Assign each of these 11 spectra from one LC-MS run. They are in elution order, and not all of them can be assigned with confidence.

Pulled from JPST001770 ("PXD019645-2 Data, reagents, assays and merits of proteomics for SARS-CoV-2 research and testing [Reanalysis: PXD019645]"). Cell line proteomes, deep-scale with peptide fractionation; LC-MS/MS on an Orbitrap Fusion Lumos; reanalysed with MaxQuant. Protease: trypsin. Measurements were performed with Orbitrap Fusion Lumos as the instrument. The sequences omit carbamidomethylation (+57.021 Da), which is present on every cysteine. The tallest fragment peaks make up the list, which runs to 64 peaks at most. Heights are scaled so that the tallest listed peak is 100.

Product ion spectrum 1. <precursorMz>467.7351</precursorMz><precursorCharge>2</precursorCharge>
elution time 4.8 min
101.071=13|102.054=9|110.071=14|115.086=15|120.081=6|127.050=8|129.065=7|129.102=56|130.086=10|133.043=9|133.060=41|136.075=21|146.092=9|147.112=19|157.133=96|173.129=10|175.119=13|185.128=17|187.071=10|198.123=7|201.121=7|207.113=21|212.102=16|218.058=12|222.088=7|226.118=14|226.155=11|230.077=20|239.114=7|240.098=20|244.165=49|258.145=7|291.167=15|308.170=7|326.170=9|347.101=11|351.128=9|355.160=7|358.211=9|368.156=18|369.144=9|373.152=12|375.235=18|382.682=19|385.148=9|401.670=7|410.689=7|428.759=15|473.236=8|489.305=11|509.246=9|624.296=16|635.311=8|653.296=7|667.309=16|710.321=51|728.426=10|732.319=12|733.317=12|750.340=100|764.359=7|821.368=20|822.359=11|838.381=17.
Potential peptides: not identified

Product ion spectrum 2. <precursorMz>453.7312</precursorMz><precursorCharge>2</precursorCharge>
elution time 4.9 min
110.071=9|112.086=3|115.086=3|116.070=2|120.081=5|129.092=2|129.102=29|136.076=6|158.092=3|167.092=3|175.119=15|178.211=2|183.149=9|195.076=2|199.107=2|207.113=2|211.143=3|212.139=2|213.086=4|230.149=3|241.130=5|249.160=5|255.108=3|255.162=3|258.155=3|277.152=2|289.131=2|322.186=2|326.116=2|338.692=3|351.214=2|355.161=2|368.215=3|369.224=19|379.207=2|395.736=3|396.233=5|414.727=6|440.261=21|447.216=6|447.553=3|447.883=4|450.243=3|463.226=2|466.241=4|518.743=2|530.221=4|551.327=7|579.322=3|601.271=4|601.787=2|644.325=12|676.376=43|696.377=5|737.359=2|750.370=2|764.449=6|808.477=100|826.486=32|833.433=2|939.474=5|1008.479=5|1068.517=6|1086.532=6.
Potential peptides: no reliable match

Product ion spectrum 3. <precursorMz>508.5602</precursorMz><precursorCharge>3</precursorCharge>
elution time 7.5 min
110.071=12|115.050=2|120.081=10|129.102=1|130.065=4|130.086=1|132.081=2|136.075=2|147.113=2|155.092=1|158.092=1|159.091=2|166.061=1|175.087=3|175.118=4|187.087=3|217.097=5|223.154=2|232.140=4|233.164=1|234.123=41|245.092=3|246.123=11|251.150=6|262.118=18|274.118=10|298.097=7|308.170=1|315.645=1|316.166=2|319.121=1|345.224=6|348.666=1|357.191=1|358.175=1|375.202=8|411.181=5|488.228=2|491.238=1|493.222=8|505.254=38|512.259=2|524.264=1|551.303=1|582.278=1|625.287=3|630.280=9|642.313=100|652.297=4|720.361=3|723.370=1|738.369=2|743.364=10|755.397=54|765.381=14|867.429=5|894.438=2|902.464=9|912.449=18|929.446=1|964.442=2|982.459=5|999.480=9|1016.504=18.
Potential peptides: no peptide assigned

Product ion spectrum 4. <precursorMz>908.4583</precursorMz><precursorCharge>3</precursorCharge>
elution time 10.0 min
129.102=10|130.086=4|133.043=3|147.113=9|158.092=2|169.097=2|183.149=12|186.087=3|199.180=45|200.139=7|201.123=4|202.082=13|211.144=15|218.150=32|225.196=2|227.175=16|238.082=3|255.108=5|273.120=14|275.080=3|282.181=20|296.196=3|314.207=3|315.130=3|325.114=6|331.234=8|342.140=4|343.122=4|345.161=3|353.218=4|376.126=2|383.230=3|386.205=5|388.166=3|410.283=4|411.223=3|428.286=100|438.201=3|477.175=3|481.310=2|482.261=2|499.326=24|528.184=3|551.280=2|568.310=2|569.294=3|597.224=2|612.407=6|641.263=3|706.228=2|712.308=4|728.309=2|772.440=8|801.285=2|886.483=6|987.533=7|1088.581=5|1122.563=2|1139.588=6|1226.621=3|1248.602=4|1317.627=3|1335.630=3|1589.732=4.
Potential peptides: unknown

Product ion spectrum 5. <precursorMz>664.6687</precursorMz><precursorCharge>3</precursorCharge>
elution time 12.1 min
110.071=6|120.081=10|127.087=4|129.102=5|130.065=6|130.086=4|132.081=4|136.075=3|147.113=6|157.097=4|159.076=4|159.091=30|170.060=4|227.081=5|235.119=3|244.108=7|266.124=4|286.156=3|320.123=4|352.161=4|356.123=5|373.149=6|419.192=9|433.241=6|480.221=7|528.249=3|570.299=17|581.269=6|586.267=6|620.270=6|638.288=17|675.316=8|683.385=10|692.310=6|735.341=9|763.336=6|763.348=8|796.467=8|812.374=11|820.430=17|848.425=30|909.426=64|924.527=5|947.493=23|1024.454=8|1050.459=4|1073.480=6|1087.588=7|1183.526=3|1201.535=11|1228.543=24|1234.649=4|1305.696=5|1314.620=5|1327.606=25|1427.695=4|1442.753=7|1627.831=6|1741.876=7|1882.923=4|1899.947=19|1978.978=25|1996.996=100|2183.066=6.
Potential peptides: no peptide assigned

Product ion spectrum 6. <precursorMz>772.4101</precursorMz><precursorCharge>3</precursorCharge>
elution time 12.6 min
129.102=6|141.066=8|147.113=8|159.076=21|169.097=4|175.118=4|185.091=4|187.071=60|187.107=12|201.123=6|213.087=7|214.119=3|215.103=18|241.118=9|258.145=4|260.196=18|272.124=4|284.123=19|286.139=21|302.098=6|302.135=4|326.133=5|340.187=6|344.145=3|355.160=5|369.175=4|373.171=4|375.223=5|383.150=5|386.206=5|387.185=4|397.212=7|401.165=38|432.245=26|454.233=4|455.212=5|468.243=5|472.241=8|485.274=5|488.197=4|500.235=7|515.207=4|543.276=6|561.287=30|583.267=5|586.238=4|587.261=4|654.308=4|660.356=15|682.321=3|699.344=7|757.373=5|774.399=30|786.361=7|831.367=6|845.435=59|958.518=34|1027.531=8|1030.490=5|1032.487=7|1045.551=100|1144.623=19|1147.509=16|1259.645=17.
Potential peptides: none found

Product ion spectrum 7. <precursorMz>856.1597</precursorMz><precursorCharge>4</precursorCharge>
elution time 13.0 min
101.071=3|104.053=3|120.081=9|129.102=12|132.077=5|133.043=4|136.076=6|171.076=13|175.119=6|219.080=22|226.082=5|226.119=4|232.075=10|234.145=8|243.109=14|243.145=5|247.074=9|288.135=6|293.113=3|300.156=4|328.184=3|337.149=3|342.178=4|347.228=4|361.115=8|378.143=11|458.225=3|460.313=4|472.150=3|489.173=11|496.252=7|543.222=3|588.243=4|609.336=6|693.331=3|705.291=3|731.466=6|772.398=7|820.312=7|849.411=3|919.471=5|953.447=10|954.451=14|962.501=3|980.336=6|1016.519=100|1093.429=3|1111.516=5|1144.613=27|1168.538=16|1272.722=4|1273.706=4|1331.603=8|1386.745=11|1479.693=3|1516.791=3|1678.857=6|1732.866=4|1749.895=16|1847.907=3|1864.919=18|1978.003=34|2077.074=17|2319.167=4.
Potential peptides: none found

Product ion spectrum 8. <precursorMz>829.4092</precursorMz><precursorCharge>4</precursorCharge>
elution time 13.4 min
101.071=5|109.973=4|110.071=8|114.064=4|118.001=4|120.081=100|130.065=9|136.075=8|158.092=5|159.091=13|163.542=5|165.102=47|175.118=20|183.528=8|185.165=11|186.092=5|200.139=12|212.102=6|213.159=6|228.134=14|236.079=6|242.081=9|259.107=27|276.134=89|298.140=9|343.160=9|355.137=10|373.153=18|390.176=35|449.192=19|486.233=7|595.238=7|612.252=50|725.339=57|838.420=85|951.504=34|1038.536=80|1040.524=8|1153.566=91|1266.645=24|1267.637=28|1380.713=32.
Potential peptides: no reliable match

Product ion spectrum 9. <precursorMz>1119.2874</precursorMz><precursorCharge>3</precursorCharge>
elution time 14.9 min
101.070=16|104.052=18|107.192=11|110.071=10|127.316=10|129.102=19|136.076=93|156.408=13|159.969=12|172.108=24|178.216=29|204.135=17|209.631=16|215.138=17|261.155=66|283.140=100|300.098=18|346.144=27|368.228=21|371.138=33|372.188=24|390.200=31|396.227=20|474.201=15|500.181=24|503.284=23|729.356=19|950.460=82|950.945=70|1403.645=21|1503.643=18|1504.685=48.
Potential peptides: none found

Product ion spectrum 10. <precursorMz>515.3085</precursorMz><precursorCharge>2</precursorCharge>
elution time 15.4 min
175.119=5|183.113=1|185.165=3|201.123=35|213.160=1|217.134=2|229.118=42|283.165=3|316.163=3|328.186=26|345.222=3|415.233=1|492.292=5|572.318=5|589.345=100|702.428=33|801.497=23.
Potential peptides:
1. DIVLVPFAR 0.35
2. DVILVPFAR 0.25
Peak assignments for the first candidate:
175.119 → y1
185.165 → internal-IV-CO
201.123 → a2
213.160 → internal-IV
229.118 → b2
316.163 → internal-PFA
328.186 → b3
415.233 → internal-VPFA
572.318 → y5-NH3
589.345 → y5
702.428 → y6
801.497 → y7

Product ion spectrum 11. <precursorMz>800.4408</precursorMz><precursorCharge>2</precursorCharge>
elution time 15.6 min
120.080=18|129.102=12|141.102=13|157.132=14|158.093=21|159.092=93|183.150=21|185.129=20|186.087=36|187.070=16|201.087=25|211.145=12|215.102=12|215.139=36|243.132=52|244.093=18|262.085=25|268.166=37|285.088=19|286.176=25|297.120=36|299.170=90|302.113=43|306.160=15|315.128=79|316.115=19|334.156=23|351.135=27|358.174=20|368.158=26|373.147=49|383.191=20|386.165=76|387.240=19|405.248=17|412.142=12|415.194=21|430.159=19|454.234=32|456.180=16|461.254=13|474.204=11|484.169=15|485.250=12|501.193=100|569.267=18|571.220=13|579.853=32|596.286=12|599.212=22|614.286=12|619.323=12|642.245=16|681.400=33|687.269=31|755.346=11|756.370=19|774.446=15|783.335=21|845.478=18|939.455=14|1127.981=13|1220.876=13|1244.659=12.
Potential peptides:
1. LELGDVQALSLWQK 0.65
Peak assignments:
129.102 → y1-H2O
159.092 → immonium W
215.139 → a2
243.132 → b2
461.254 → y3
774.446 → y6
845.478 → y7
1244.659 → y11